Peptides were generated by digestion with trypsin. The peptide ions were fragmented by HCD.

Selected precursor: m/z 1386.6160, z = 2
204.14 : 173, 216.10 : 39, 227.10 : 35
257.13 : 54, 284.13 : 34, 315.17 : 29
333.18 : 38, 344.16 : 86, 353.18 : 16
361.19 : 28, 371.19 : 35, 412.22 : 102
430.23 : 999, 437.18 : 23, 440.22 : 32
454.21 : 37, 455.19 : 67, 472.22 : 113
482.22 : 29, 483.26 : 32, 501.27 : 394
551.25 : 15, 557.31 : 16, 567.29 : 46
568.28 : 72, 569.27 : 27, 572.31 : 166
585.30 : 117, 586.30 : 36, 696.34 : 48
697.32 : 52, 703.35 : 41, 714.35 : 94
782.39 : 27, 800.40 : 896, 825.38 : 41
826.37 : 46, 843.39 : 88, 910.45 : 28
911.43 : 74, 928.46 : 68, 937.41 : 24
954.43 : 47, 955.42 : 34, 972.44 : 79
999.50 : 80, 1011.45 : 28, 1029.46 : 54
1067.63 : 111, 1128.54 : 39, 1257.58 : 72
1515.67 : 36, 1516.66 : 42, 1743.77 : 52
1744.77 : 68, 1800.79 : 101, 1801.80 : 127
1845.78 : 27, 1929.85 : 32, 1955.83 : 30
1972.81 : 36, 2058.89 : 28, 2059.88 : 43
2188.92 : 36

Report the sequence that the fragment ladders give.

The precursor at m/z 1386.6160, charge 2+, has a neutral mass of 2771.217 Da.

We read the y series from the C-terminus, starting from water plus a proton (19.018):
y2 204.14: +185.12 = perhaps G + K (order unknown)
y3 333.18: +129.04 = E
y4 430.23: +97.05 = P
y5 501.27: +71.04 = A
y6 572.31: +71.04 = A
y7 703.35: +131.04 = M
y8 800.40: +97.05 = P
y9 928.46: +128.06 = Q
y10 999.50: +71.04 = A
y11 1128.54: +129.04 = E
y12 1257.58: +129.04 = E
y14 1515.67: +258.09 = possibly E + E
y16 1743.77: +228.10 = perhaps D + L/I, or E + V, or M + P, or N + N (order unknown)
y17 1800.79: +57.02 = G
y18 1929.85: +129.06 = E
y19 2058.89: +129.04 = E
Interval from the last y ion to the full peptide (MH+): 713.33 = a gap of unknown composition

Beginning at a proton (1.007), read the b ions from the N-terminus:
b(n) 216.10: +215.09 = perhaps N + T, or Q + S (order unknown)
b(n) 344.16: +128.06 = Q
b(n) 472.22: +128.06 = Q
b(n) 585.30: +113.08 = L/I
b(n) 714.35: +129.05 = E
b(n) 843.39: +129.04 = E
b(n) 972.44: +129.05 = E
b(n) 1029.46: +57.02 = G
b(n) 1972.81: +943.35 = a gap of unknown composition

From these steps alone: <gap 215.09>QQLEEEG<gap 228.10><gap 258.09>EEAQPMAAPE<gap 185.12>. L is written for L/I.

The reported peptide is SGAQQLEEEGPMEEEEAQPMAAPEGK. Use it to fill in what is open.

Gap 215.09 -> SGA (215.091)
Gap 228.10 -> PM (228.093)
Gap 258.09 -> EE (258.085)
Gap 185.12 -> GK (185.116)
The peptide's calculated mass is 2771.190 Da.

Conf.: 99%
Fragment ions: 204.14 (y2), 216.10 (b3), 227.10 (int(PE)), 257.13 (int(QQ)), 284.13 (int(EGP)), 315.17 (y3-H2O), 333.18 (y3), 344.16 (b4), 412.22 (y4-H2O), 430.23 (y4), 454.21 (b5-H2O), 455.19 (b5-NH3), 472.22 (b5), 483.26 (y5-H2O), 501.27 (y5), 557.31 (a6), 567.29 (b6-H2O), 568.28 (b6-NH3), 572.31 (y6), 585.30 (b6), 696.34 (b7-H2O), 697.32 (b7-NH3), 703.35 (y7), 714.35 (b7), 782.39 (y8-H2O), 800.40 (y8), 825.38 (b8-H2O), 826.37 (b8-NH3), 843.39 (b8), 910.45 (y9-H2O), 911.43 (y9-NH3), 928.46 (y9), 954.43 (b9-H2O), 955.42 (b9-NH3), 972.44 (b9), 999.50 (y10), 1011.45 (b10-H2O), 1029.46 (b10), 1128.54 (y11), 1257.58 (y12), 1515.67 (y14), 1743.77 (y16), 1744.77 (y16 M+1), 1800.79 (y17), 1801.80 (y17 M+1), 1929.85 (y18), 1972.81 (b18), 2058.89 (y19), 2059.88 (y19 M+1)